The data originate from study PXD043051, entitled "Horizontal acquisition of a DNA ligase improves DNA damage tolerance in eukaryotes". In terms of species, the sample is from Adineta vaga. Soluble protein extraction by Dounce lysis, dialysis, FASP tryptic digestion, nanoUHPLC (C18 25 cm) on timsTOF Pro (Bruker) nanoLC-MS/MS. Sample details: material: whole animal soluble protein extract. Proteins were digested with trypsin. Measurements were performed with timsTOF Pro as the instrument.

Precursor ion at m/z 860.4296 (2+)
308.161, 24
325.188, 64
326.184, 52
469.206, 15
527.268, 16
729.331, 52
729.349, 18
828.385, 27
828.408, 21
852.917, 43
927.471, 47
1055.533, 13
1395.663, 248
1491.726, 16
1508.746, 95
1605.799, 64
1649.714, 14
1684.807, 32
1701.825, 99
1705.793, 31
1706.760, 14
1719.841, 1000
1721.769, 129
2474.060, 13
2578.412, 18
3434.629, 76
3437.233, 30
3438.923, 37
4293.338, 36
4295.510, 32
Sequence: NPLPNEQVVSDQHSR
Certainty: confident, 99%
Other candidates: nothing close
PTMs: none
Calculated monoisotopic mass: 1718.8336 Da
Share of listed intensity explained: 71%
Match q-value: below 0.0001
Neutral mass: 1718.845 Da
Order taken from the database: P4-E6, S10-D11, Q12-R15
Identified fragments: {"1719.841": "parent+", "1395.663": "y12+", "1508.746": "y13+", "1605.799": "y14+", "325.188": "b3+", "729.331": "y6+", "927.471": "y8+", "828.385": "y7+", "308.161": "b3-NH3+", "1491.726": "y13-NH3+", "527.268": "y4+", "469.206": "PNEQ internal", "1055.533": "y9+"}